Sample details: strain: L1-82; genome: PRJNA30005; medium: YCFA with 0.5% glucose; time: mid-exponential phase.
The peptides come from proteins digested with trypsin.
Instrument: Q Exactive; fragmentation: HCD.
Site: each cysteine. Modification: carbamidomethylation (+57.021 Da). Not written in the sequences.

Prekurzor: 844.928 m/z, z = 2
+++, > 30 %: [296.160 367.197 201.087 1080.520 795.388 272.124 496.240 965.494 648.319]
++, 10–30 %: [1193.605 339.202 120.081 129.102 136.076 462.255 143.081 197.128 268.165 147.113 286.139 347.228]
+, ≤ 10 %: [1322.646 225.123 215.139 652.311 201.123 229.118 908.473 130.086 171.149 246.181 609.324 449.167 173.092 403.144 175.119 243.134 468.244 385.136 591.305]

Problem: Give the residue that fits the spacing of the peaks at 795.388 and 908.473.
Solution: The distance between the peaks is 113.085, which fits the residue mass of leucine or isoleucine (L/I), 113.084.

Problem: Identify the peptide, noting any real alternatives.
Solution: (pyro)-QIAAEIDGLFGEDTVK, probability 99%

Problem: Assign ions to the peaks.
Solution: 120.081 [imm. F] | 129.102 [y1-H2O] | 130.086 [y1-NH3] | 143.081 [int AA] | 147.113 [y1] | 173.092 [int AE-CO] | 197.128 [a2] | 201.087 [int AE] | 201.123 [int TV] | 215.139 [int EI-CO] | 225.123 [b2] | 229.118 [int ID] | 243.134 [int EI] | 246.181 [y2] | 268.165 [a3] | 272.124 [int AAE] | 286.139 [int IDG] | 296.160 [b3] | 339.202 [a4] | 347.228 [y3] | 367.197 [b4] | 403.144 [int GEDT] | 449.167 [int FGED] | 462.255 [y4] | 468.244 [a5] | 496.240 [b5] | 609.324 [b6] | 648.319 [y6] | 795.388 [y7] | 908.473 [y8] | 965.494 [y9] | 1080.520 [y10] | 1193.605 [y11] | 1322.646 [y12]